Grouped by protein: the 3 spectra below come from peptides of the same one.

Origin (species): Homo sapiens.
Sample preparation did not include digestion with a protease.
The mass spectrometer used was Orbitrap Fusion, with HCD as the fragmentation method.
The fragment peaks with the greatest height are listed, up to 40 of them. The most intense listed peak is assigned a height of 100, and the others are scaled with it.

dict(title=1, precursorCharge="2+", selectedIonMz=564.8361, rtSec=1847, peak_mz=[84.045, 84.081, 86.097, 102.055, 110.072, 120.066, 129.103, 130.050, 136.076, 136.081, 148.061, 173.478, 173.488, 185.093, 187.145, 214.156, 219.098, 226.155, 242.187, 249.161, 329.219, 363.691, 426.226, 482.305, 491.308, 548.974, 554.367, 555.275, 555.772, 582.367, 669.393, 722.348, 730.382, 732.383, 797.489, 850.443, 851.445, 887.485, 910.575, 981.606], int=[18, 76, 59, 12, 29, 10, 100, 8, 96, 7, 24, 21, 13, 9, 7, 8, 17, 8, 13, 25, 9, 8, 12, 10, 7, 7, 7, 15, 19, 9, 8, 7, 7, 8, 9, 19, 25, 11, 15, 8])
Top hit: KLSPKAATLAE
Confidence in the match: high, 99%
Ion assignments: 84.081 = imm K-NH3 | 86.097 = imm L/I | 148.061 = y1 | 84.045 = imm E-H2O | 219.098 = y2 | 910.575 = b9 | 242.187 = b2 | 102.055 = imm E | 887.485 = y9 | 482.305 = b10-H2O^2+ | 797.489 = b8 | 329.219 = b3 | 130.050 = y1-H2O | 981.606 = b10 | 491.308 = b10^2+ | 554.367 = b5

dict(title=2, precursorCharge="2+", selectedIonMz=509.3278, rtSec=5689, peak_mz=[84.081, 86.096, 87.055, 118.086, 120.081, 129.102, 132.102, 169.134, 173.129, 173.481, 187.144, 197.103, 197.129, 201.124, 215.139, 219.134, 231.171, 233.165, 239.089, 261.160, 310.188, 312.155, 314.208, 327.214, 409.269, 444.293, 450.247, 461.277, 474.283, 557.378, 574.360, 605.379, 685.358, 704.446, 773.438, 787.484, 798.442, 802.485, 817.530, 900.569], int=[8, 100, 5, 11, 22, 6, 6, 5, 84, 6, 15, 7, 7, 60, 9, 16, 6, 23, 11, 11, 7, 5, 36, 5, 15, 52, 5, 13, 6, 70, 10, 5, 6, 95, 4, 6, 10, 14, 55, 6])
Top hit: SLLFIGRLV
Confidence in the match: high, 99%
Ion assignments: 86.096 = imm L/I | 704.446 = y6 | 173.129 = a2 | 557.378 = y5 | 201.124 = b2 | 817.530 = y7 | 444.293 = y4 | 314.208 = b3 | 233.165 = int(LF-CO) | 120.081 = imm F | 409.269 = y7^2+ | 461.277 = b4 | 118.086 = y1 | 261.160 = int(LF) | 574.360 = b5 | 787.484 = b7 | 474.283 = int(FIGR) | 900.569 = b8 | 231.171 = y2 | 327.214 = int(IGR)

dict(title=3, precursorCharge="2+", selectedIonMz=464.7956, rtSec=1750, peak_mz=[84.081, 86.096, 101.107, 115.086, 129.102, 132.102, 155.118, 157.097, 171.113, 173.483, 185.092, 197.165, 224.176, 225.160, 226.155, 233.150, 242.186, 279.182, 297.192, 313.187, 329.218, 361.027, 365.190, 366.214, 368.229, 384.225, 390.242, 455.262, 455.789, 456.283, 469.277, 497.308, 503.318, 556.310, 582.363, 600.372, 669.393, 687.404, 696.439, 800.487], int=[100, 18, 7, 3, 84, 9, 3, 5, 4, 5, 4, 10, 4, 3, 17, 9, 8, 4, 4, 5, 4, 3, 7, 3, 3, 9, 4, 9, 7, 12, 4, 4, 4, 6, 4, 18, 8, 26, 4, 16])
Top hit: KLSPKAATL
Confidence in the match: high, 99%
Ion assignments: 84.081 = imm K-NH3 | 687.404 = y7 | 600.372 = y6 | 86.096 = imm L/I | 800.487 = y8 | 456.283 = p-NH3^2+ | 233.150 = y2 | 132.102 = y1 | 384.225 = int(SPKA) | 242.186 = b2 | 669.393 = y7-H2O | 455.789 = p-H2O^2+ | 101.107 = a1 | 313.187 = int(SPK) | 469.277 = int(PKAAT) | 390.242 = b8-H2O^2+ | 696.439 = b7 | 224.176 = b2-H2O | 329.218 = b3 | 297.192 = int(PKA) | 503.318 = y5 | 582.363 = y6-H2O | 368.229 = int(PKAA) | 225.160 = b2-NH3

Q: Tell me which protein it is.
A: Serpin H1 (SERPINH1, P50454).

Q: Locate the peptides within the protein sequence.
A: KLSPKAATL (35-43), KLSPKAATLAE (35-45), SLLFIGRLV (399-407).

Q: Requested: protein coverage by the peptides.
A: Out of 418 residues, 20; that is 5%.